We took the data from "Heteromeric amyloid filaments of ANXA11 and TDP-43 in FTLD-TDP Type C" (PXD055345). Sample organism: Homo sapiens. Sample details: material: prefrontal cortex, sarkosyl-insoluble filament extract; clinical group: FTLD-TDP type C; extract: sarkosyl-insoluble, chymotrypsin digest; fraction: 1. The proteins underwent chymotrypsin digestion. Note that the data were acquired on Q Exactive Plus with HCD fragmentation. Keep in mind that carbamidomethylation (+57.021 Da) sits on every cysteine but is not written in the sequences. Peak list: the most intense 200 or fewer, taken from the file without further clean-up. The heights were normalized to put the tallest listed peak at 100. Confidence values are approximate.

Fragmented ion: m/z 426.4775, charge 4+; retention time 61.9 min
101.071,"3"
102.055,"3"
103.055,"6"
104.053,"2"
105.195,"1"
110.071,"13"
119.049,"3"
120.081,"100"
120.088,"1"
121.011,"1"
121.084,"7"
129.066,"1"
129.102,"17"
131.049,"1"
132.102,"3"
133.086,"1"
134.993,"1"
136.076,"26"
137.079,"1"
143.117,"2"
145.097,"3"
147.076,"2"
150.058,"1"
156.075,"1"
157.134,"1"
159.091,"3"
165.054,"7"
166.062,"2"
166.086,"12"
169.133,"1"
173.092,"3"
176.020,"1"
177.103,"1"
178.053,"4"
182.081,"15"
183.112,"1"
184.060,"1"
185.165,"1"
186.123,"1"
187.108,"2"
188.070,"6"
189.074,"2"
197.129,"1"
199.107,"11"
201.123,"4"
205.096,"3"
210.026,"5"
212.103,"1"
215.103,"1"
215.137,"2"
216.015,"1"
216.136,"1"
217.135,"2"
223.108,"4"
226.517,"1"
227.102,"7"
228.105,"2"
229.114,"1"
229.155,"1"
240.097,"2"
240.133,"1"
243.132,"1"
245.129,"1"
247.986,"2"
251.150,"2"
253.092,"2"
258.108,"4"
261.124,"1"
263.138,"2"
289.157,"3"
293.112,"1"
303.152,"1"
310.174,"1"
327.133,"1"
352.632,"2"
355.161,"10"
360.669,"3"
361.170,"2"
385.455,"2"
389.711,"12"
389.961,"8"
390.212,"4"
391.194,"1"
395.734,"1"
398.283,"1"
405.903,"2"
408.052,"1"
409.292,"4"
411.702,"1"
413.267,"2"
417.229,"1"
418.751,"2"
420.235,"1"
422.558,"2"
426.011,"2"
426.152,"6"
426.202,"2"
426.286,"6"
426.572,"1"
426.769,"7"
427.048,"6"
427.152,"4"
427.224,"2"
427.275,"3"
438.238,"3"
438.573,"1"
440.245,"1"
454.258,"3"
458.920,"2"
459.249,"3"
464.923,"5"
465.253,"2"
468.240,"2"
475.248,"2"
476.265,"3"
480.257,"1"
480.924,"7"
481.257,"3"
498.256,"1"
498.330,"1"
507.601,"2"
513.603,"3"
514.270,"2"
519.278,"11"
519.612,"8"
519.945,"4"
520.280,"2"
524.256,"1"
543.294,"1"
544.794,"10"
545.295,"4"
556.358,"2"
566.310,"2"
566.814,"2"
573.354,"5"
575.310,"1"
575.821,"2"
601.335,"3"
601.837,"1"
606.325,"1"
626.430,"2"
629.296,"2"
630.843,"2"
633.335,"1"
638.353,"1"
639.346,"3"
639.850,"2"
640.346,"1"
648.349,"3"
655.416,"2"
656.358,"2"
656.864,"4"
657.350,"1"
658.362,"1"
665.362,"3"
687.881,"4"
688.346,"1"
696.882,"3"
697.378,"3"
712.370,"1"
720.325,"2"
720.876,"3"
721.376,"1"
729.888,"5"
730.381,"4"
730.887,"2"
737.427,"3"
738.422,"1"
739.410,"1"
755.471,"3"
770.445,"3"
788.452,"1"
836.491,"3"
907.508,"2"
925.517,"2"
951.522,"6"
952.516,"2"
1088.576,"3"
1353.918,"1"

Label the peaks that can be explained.
y1 +Y = 182.08, y2 +K = 310.17, y5 +RAT = 638.35, y6 +V = 737.43, y7 +V = 836.49, y7^2+ = 418.75, y8 +D = 951.52, y8^2+ = 476.27, y9 +H = 1088.58, y9^2+ = 544.79, y10^2+ +I = 601.34, y11^2+ +Q = 665.36, y12^2+ +E = 729.89, y13^3+ +P = 519.28, y13^4+ = 389.71, b2 +FP = 245.13, y2-17^2+ = 147.08, y11-18^2+ = 656.36, y12-18^2+ = 720.88, b9-18^2+ = 524.26, b12-18^2+ = 688.35, a2 = 217.14, internal AT-28 = 145.10, internal AT = 173.09, internal DV-28 = 187.11, internal PE-28 = 199.11, internal DV = 215.10, internal PE = 227.10, internal EQ-18 = 240.10, internal IH = 251.15, internal HD = 253.09, internal EQ = 258.11, internal PEQ = 355.16, internal PEQI = 468.24, internal PEQIHD = 720.33, immonium Q = 101.07, immonium E = 102.06, immonium H = 110.07, immonium F = 120.08, immonium Y = 136.08, immonium F M+1 = 121.08, immonium Y M+1 = 137.08, internal PE M+1 = 228.11, y13^4+ M+1 = 389.96, y13^4+ M+2 = 390.21, y13^3+ M+1 = 519.61, y13^3+ M+2 = 519.95, y13^3+ M+3 = 520.28, y9^2+ M+1 = 545.30, y10^2+ M+1 = 601.84, y12-18^2+ M+1 = 721.38

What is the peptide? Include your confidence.
FPEQIHDVVRATKY
Assignment confidence: 0.99
Next best: nothing close